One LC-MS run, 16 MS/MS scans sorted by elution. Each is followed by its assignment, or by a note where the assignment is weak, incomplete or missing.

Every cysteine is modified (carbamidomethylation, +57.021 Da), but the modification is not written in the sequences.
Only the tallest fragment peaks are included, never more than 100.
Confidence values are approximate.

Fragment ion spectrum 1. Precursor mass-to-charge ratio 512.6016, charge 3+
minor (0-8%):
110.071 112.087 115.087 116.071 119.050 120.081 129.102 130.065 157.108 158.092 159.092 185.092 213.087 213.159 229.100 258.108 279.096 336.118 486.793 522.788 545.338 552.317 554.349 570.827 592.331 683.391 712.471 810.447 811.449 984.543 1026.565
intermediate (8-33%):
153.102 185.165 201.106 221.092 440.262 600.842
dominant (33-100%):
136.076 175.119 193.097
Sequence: GYDPMFGARPLRR 90%
Explained intensity: 77%; Cleavages seen: 5 of 12
Peak labels: 112.087 -> imm R-NH3, 120.081 -> imm F, 136.076 -> imm Y, 157.108 -> y1-H2O+, 158.092 -> y1-NH3+, 175.119 -> y1+, 185.092 -> internal DP-CO, 193.097 -> a2+, 201.106 -> internal PM-CO, 213.087 -> internal DP, 221.092 -> b2+, 229.100 -> internal PM, 279.096 -> internal YD, 336.118 -> b3+, 486.793 -> y8++, 552.317 -> y9++, 592.331 -> y10-NH3++, 600.842 -> y10++

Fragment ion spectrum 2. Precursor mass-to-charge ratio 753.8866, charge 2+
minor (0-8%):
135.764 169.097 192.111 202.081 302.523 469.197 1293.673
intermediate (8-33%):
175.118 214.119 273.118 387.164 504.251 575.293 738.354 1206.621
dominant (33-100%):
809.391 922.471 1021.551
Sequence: VNSGQVIAYAGNTGR 99%
Explained intensity: 94%; Cleavages seen: 9 of 14; Protein: M23 family metallopeptidase (F6W70_12450, A0AAD3X0R0); Location: 408-422
Peak labels: 175.118 -> y1+, 202.081 -> internal NS, 214.119 -> b2+, 273.118 -> internal SGQ, 387.164 -> internal NSGQ, 469.197 -> b5-NH3+, 504.251 -> y5+, 575.293 -> y6+, 738.354 -> y7+, 809.391 -> y8+, 922.471 -> y9+, 1021.551 -> y10+, 1206.621 -> y12+, 1293.673 -> y13+

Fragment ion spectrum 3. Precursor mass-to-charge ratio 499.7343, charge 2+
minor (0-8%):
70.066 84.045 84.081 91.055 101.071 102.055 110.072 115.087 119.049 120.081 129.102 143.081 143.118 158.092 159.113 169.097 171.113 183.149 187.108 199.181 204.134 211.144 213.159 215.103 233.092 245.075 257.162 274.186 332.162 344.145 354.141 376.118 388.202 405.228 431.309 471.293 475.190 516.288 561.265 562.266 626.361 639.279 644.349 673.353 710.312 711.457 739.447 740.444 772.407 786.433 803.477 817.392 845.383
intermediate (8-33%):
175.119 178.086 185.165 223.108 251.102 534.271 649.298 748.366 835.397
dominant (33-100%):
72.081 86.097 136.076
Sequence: YSVDEMVR 99%
Explained intensity: 67%; Cleavages seen: 7 of 7
Peak labels: 72.081 -> imm V, 84.045 -> imm E-H2O, 102.055 -> imm E, 136.076 -> imm Y, 158.092 -> y1-NH3+, 159.113 -> internal SV-CO, 169.097 -> internal SV-H2O, 175.119 -> y1+, 187.108 -> internal SV, 215.103 -> internal VD, 223.108 -> a2+, 233.092 -> b2-H2O+, 245.075 -> internal DE, 251.102 -> b2+, 257.162 -> y2-NH3+, 274.186 -> y2+, 332.162 -> b3-H2O+, 344.145 -> internal VDE, 376.118 -> internal DEM, 388.202 -> y3-NH3+, 405.228 -> y3+, 534.271 -> y4+, 649.298 -> y5+, 748.366 -> y6+, 817.392 -> y7-H2O+, 835.397 -> y7+
Likely also present: IRAVGELIQNQVR [z=3] - 516.288 -> y4+, 626.361 -> b6+, 644.349 -> y5+, 739.447 -> b7+

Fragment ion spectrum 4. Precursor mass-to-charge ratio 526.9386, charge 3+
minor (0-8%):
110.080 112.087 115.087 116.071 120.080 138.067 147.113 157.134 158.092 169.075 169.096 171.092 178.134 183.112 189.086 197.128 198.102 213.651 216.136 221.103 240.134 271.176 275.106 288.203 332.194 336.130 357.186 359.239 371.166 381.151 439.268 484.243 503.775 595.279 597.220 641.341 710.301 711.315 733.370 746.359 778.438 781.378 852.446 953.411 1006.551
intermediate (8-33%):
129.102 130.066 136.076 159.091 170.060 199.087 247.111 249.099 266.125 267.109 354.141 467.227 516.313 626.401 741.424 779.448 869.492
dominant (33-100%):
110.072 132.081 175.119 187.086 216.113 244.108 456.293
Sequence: GWLSEHQDVAPALR 99%
Explained intensity: 60%; Cleavages seen: 9 of 13
Peak labels: 110.072 -> imm H, 112.087 -> imm R-NH3, 158.092 -> y1-NH3+, 159.091 -> imm W, 169.096 -> internal AP, 175.119 -> y1+, 216.113 -> a2+, 240.134 -> internal APA, 244.108 -> b2+, 249.099 -> internal EH-H2O, 266.125 -> internal HQ, 267.109 -> internal EH, 271.176 -> y2-NH3+, 288.203 -> y2+, 336.130 -> internal SEH-H2O, 354.141 -> internal SEH, 359.239 -> y3+, 381.151 -> internal HQD, 439.268 -> y4-NH3+, 456.293 -> y4+, 467.227 -> internal LSEH, 503.775 -> y9++, 626.401 -> y6+, 741.424 -> y7+, 869.492 -> y8+, 953.411 -> b8+, 1006.551 -> y9+

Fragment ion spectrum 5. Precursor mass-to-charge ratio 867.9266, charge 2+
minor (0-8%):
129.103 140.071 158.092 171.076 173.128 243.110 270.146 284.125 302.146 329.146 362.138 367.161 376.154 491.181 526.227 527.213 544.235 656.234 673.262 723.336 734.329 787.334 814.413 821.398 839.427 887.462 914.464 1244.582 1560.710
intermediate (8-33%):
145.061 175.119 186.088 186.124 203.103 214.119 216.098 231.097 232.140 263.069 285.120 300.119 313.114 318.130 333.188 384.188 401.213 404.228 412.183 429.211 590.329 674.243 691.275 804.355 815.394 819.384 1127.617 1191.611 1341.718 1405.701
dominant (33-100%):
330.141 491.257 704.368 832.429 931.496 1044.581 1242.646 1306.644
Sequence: SGANVDM(+15.99)IVQNVSATGR 99%
Explained intensity: 82%; Cleavages seen: 15 of 16; Protein: Aspartate kinase (NMQ05_13965, A0ACD4B3Z8); Location: 296-312
Peak labels: 145.061 -> b2+, 158.092 -> y1-NH3+, 175.119 -> y1+, 186.088 -> internal AN, 186.124 -> internal NV-CO, 214.119 -> internal NV, 216.098 -> b3+, 232.140 -> y2+, 243.110 -> internal QN, 263.069 -> internal DM(+15.99), 302.146 -> a4+, 313.114 -> b4-NH3+, 329.146 -> internal NVD, 330.141 -> b4+, 333.188 -> y3+, 362.138 -> internal VDM(+15.99), 376.154 -> internal DM(+15.99)I, 401.213 -> a5+, 404.228 -> y4+, 412.183 -> b5-NH3+, 429.211 -> b5+, 491.257 -> y5+, 526.227 -> b6-H2O+, 527.213 -> b6-NH3+, 544.235 -> b6+, 590.329 -> y6+, 673.262 -> b7-H2O+, 674.243 -> b7-NH3+, 691.275 -> b7+, 704.368 -> y7+, 787.334 -> b8-NH3+, 804.355 -> b8+, 814.413 -> y8-H2O+, 815.394 -> y8-NH3+, 832.429 -> y8+, 839.427 -> b9-CH4SO+, 914.464 -> y9-NH3+, 931.496 -> y9+, 1044.581 -> y10+, 1127.617 -> y11-CH4SO+, 1191.611 -> y11+, 1242.646 -> y12-CH4SO+, 1306.644 -> y12+, 1341.718 -> y13-CH4SO+, 1405.701 -> y13+

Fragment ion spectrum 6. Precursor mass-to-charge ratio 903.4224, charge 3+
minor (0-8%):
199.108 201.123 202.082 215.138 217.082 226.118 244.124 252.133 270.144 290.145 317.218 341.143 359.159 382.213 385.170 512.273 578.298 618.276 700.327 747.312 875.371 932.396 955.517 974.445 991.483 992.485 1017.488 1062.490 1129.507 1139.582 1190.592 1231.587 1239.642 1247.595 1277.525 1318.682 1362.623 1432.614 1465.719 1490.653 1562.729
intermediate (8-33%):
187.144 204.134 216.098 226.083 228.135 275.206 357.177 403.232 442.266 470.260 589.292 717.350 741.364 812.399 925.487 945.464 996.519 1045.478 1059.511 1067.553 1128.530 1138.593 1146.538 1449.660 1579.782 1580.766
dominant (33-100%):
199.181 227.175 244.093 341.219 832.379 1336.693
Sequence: DKDTGTEQGITISDTSNLDQGEIDR 99%
Explained intensity: 31%; Cleavages seen: 18 of 24; Protein: Chaperone protein DnaK (dnaK_1, A0A4Y4B509); Location: 484-508
Peak labels: 226.118 -> b2-H2O+, 290.145 -> y2+, 341.143 -> b3-H2O+, 357.177 -> internal LDQ, 359.159 -> b3+, 403.232 -> y3+, 589.292 -> y5+, 618.276 -> b6+, 700.327 -> y6-NH3+, 717.350 -> y6+, 747.312 -> b7+, 832.379 -> y7+, 875.371 -> b8+, 932.396 -> b9+, 945.464 -> y8+, 1017.488 -> a10+, 1045.478 -> b10+, 1059.511 -> y9+, 1128.530 -> b11-H2O+, 1129.507 -> b11-NH3+, 1146.538 -> b11+, 1247.595 -> y11+, 1362.623 -> y12+, 1432.614 -> y13-NH3+, 1449.660 -> y13+, 1562.729 -> b15+

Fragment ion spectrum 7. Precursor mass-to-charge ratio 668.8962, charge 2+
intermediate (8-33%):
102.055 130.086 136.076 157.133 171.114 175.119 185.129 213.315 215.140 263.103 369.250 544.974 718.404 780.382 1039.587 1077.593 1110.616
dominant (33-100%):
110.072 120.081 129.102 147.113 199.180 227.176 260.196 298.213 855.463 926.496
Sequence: LLAIAHSLEELK 99%
Explained intensity: 82%; Cleavages seen: 7 of 11
Peak labels: 102.055 -> imm E, 110.072 -> imm H, 129.102 -> y1-H2O+, 130.086 -> y1-NH3+, 147.113 -> y1+, 157.133 -> internal LA-CO, 185.129 -> internal LA, 199.180 -> a2+, 227.176 -> b2+, 260.196 -> y2+, 298.213 -> b3+, 369.250 -> internal LAIA, 718.404 -> y6+, 855.463 -> y7+, 926.496 -> y8+, 1039.587 -> y9+, 1077.593 -> b10+, 1110.616 -> y10+

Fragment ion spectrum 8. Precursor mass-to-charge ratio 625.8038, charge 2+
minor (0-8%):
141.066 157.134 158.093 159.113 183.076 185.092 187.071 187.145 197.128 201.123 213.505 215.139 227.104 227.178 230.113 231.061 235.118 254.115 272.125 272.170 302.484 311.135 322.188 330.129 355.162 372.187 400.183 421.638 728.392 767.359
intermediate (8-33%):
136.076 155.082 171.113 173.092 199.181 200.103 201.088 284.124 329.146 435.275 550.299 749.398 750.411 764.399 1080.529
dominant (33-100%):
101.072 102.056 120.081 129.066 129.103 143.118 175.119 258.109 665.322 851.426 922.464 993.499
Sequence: GAEAASVDDLFR 99%
Explained intensity: 69%; Cleavages seen: 10 of 11
Peak labels: 101.072 -> a2+, 102.056 -> imm E, 120.081 -> imm F, 129.066 -> b2+, 158.093 -> y1-NH3+, 173.092 -> internal AE-CO, 175.119 -> y1+, 183.076 -> internal AE-H2O, 201.088 -> internal AE, 230.113 -> a3+, 231.061 -> internal DD, 254.115 -> internal AEA-H2O, 258.109 -> b3+, 272.125 -> internal AEA, 311.135 -> b4-H2O+, 322.188 -> y2+, 329.146 -> b4+, 330.129 -> internal VDD, 372.187 -> a5+, 400.183 -> b5+, 435.275 -> y3+, 550.299 -> y4+, 665.322 -> y5+, 764.399 -> y6+, 851.426 -> y7+, 922.464 -> y8+, 993.499 -> y9+

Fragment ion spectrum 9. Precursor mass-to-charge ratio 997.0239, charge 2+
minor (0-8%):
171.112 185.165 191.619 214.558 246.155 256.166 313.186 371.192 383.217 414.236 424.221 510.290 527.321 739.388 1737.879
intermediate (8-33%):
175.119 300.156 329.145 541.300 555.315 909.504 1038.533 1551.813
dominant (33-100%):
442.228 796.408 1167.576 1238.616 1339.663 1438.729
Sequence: AAIGEIVTAEELGGGELHAR 99%
Explained intensity: 88%; Cleavages seen: 13 of 19
Peak labels: 171.112 -> internal IG, 175.119 -> y1+, 246.155 -> y2+, 256.166 -> b3+, 300.156 -> internal IGE, 313.186 -> b4+, 371.192 -> internal AIGE, 383.217 -> y3+, 414.236 -> a5+, 424.221 -> b5-H2O+, 442.228 -> b5+, 527.321 -> a6+, 555.315 -> b6+, 739.388 -> y7+, 796.408 -> y8+, 1038.533 -> y10+, 1167.576 -> y11+, 1238.616 -> y12+, 1339.663 -> y13+, 1438.729 -> y14+, 1551.813 -> y15+, 1737.879 -> y17+

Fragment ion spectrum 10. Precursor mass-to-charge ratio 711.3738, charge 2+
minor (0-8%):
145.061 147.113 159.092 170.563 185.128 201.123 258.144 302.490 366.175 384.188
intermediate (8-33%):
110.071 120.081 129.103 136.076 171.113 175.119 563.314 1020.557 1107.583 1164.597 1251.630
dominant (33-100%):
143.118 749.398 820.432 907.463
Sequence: GLSGSISAWSSITR 99%
Explained intensity: 83%; Cleavages seen: 9 of 13
Peak labels: 143.118 -> a2+, 145.061 -> internal SG, 159.092 -> imm W, 171.113 -> b2+, 175.119 -> y1+, 201.123 -> internal LS, 258.144 -> b3+, 384.188 -> b5-H2O+, 563.314 -> y5+, 749.398 -> y6+, 820.432 -> y7+, 907.463 -> y8+, 1020.557 -> y9+, 1107.583 -> y10+, 1164.597 -> y11+, 1251.630 -> y12+

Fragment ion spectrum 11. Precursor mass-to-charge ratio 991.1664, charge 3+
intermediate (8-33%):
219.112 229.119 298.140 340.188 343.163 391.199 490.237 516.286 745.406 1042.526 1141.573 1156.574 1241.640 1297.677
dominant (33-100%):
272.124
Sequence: AEAFAGLDEVTSIALADRPEGNVEAAAGAR 60%
Peak labels: 219.112 -> internal AF, 229.119 -> internal LD, 272.124 -> b3+, 343.163 -> internal NVE, 490.237 -> b5+, 516.286 -> y6+, 1141.573 -> y12+, 1156.574 -> y23++, 1241.640 -> y25++, 1297.677 -> y13+

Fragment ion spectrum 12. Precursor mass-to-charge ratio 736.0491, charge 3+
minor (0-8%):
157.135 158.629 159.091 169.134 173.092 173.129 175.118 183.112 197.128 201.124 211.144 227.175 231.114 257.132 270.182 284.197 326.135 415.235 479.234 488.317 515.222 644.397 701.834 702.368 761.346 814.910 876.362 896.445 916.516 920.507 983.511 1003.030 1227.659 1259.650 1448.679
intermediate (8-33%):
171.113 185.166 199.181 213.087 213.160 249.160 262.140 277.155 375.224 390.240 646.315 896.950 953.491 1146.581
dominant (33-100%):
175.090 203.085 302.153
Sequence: MAVLYLLLAGERDDERGGDL 90%
Explained intensity: 70%; Cleavages seen: 8 of 19; Protein: Aspartate carbamoyltransferase catalytic subunit (NMQ05_08820, A0ACD4BAG2); Location: 302-321
Peak labels: 171.113 -> internal AV, 175.090 -> a2+, 185.166 -> internal VL-CO, 199.181 -> internal LL-CO, 203.085 -> b2+, 213.160 -> internal VL, 227.175 -> internal LL, 249.160 -> internal LY-CO, 277.155 -> internal LY, 284.197 -> internal AVL, 302.153 -> b3+, 390.240 -> internal LYL, 415.235 -> b4+, 646.315 -> y6+, 701.834 -> y13++, 761.346 -> y7+, 814.910 -> y15++, 876.362 -> y8+, 896.445 -> y16++

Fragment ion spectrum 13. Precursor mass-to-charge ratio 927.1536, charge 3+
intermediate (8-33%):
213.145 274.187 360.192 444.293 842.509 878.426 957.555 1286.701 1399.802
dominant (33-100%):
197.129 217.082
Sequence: SELPVYLAANPSHLETVDGVLEGIVR via the M+1 peak 90%
Explained intensity: 82%; Cleavages seen: 5 of 25
Peak labels: 197.129 -> internal PV, 217.082 -> b2+, 274.187 -> y2+, 360.192 -> internal PVY, 444.293 -> y4+, 842.509 -> y8+, 1286.701 -> y12+

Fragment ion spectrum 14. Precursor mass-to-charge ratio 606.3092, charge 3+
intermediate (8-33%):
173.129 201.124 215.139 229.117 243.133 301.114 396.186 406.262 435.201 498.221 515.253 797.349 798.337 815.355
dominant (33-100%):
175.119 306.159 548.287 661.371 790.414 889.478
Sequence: QDGLTGENLVELLEMR 99%
Explained intensity: 89%; Cleavages seen: 9 of 15; Protein: 30S ribosomal protein S4 (rpsD, A0ACD4BAF8); Location: 81-96
Peak labels: 175.119 -> y1+, 201.124 -> internal VE-CO, 215.139 -> internal LT, 229.117 -> internal VE, 243.133 -> internal EL, 301.114 -> b3+, 306.159 -> y2+, 396.186 -> b4-H2O+, 435.201 -> y3+, 498.221 -> b5-NH3+, 548.287 -> y4+, 661.371 -> y5+, 790.414 -> y6+, 797.349 -> b8-H2O+, 815.355 -> b8+, 889.478 -> y7+

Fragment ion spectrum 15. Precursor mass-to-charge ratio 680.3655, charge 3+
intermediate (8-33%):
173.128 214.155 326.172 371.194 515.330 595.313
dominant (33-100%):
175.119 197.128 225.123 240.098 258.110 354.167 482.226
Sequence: (-17.03)-QLEQLLDSLSEREAGVIR 90%
Explained intensity: 96%; Cleavages seen: 6 of 17; Protein: RNA polymerase sigma factor (NMQ05_08380, A0ACD4BAZ8); Location: 343-360
Peak labels: 175.119 -> y1+, 197.128 -> a2+, 225.123 -> b2+, 240.098 -> internal EQ-H2O, 258.110 -> internal EQ, 326.172 -> a3+, 354.167 -> b3+, 371.194 -> internal LEQ, 482.226 -> b4+, 515.330 -> y5+, 595.313 -> b5+

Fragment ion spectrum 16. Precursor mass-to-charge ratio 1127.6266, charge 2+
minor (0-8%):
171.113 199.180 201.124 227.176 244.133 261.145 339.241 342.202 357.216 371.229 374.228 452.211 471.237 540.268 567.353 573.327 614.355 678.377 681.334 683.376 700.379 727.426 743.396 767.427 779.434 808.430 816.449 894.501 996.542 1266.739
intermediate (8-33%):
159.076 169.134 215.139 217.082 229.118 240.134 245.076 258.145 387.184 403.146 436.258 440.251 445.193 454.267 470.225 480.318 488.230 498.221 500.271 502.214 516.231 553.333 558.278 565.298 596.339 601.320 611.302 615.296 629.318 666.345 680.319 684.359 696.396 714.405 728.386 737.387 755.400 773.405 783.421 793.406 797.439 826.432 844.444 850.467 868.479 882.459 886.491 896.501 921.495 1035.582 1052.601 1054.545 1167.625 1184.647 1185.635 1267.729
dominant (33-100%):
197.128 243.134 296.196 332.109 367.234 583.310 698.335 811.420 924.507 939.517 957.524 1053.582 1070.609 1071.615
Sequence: LSGLETITAAIPVVASEDLIEI 99%
Explained intensity: 42%; Cleavages seen: 12 of 21
Peak labels: 201.124 -> b2+, 240.134 -> b3-H2O+, 243.134 -> y2-H2O+, 258.145 -> b3+, 261.145 -> y2+, 296.196 -> internal PVV, 332.109 -> internal SED, 342.202 -> internal DLI, 357.216 -> internal ITAA, 367.234 -> internal PVVA, 371.229 -> b4+, 374.228 -> y3+, 403.146 -> internal ASED, 445.193 -> internal SEDL, 454.267 -> internal PVVAS, 500.271 -> b5+, 573.327 -> a6+, 583.310 -> b6-H2O+, 601.320 -> b6+, 696.396 -> b7-H2O+, 714.405 -> b7+, 797.439 -> b8-H2O+, 868.479 -> b9-H2O+, 886.491 -> b9+, 939.517 -> b10-H2O+, 957.524 -> b10+, 1052.601 -> b11-H2O+, 1070.609 -> b11+, 1071.615 -> b11+ isotope, 1184.647 -> y11+, 1266.739 -> b13+

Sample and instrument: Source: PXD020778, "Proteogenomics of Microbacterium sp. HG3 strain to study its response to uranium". Species of origin: Microbacterium sp. The study examines the proteome of Microbacterium sp. HG3 exposed to 10 µM uranyl nitrate compared with unexposed control cultures. Samples were taken 30 min, 4 h and 24 h after exposure, and spectra were searched against a protein database derived from the strain's complete genome. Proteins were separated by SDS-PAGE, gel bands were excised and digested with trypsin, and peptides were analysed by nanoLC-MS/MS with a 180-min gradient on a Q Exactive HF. Conditions of this sample: strain: HG3. Enzyme: trypsin. Measured on Q Exactive HF.